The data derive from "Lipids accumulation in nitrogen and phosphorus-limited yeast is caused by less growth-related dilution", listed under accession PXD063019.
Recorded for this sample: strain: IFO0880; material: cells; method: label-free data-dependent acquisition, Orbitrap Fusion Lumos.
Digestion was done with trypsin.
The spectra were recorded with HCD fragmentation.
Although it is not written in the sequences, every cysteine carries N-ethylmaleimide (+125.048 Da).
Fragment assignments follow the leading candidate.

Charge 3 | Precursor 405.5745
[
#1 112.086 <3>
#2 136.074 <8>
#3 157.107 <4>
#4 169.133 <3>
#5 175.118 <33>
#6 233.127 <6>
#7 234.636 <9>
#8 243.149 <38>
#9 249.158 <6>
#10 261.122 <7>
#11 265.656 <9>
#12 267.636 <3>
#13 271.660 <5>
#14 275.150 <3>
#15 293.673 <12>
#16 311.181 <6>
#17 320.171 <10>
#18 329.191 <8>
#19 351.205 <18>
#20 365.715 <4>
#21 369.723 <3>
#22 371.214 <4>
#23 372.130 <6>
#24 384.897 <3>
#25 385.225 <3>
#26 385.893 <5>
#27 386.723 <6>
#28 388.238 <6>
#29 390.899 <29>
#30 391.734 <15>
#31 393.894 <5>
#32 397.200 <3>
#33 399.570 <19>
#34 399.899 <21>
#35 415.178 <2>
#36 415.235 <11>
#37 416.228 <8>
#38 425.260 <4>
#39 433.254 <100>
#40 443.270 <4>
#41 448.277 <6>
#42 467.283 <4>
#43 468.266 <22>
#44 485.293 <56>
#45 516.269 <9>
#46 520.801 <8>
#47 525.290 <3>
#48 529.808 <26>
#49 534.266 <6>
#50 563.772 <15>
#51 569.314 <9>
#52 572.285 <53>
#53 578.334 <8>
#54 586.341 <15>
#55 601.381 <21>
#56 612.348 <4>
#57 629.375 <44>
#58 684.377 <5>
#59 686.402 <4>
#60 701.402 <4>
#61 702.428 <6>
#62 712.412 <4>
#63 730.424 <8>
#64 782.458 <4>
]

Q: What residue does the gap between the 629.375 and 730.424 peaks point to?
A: The residue matching the gap of 101.049 is threonine (T), residue mass 101.048.

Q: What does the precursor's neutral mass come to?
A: The neutral mass is 1213.702 Da, from (m/z − 1.00728) × 3.

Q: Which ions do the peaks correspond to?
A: 175.12 (y(1) +R), 388.24 (y(3) +GR), 485.29 (y(4) +P), 243.15 (y(4)^2), 586.34 (y(5) +T), 293.67 (y(5)^2), 782.46 (y(7) +PV), 391.73 (y(7)^2), 448.28 (y(8)^2 +L), 529.81 (y(9)^2 +Y), 320.17 (b(2) +RY), 433.25 (b(3) +L), 265.66 (b(4)^2 +P), 629.38 (b(5) +V), 730.42 (b(6) +T), 365.72 (b(6)^2), 520.80 (b(9)^2 +PGR), 157.11 (y(1)-H2O), 371.21 (y(3)-NH3), 467.28 (y(4)-H2O), 468.27 (y(4)-NH3), 234.64 (y(4)-NH3^2), 569.31 (y(5)-NH3), 416.23 (b(3)-NH3), 612.35 (b(5)-NH3), 712.41 (b(6)-H2O), 601.38 (a(5)), 702.43 (a(6)), 399.57 (p-H2O^3), 399.90 (p-NH3^3), 311.18 (int PGR), 112.09 (immonium R-NH3), 136.07 (immonium Y)

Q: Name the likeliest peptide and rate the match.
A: RYLPVTPGRR, probability 99%

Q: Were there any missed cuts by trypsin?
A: 2 missed: after R1 and R9.